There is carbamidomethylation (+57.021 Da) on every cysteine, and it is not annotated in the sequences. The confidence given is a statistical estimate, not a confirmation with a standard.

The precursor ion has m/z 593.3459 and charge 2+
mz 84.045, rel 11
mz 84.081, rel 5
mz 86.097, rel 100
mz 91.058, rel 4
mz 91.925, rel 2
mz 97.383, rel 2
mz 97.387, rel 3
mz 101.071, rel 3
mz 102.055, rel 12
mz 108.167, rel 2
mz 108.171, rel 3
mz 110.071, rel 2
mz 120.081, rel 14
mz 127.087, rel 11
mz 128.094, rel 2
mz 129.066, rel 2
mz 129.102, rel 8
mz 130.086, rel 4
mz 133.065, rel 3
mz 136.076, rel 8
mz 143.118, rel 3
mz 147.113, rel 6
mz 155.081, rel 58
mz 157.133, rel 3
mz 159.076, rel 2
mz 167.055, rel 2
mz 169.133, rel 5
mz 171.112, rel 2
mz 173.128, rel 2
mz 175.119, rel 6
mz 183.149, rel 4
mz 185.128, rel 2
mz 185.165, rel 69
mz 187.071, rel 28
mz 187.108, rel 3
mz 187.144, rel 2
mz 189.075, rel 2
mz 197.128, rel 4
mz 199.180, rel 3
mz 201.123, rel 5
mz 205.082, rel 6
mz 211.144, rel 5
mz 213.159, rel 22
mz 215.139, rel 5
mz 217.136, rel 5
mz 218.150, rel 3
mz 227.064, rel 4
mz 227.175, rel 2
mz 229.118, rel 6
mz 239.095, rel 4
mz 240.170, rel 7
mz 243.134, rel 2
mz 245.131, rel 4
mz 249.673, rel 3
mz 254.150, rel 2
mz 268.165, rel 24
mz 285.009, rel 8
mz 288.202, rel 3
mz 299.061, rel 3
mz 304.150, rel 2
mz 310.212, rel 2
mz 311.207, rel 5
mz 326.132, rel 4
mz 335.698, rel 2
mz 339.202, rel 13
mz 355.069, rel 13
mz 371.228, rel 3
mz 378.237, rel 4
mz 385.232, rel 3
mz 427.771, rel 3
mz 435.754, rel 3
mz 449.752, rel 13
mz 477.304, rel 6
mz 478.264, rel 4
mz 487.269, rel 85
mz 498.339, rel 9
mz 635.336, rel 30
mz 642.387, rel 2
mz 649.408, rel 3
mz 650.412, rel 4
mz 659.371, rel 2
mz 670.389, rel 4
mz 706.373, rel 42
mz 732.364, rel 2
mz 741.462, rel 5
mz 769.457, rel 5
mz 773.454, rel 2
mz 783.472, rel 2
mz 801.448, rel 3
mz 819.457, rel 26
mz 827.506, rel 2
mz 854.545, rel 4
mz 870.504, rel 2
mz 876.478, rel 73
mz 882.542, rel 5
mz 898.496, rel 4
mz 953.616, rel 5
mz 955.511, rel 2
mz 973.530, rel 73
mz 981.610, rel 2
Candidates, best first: no reliable match
Observed mass: 1184.677 Da

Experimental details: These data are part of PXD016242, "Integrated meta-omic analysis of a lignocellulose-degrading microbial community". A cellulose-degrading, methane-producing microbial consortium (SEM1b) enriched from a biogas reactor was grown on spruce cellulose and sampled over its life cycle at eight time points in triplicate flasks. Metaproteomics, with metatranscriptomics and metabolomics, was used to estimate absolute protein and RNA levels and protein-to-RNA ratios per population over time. Recorded for this sample: organism: SEM1b microbial consortium (Ruminiclostridium thermocellum, Coprothermobacter proteolyticus, Methanothermobacter thermautotrophicus and others); material: cells from culture; medium: spruce cellulose medium; time: 13 h. Enzyme: trypsin. These are HCD spectra acquired on Q Exactive.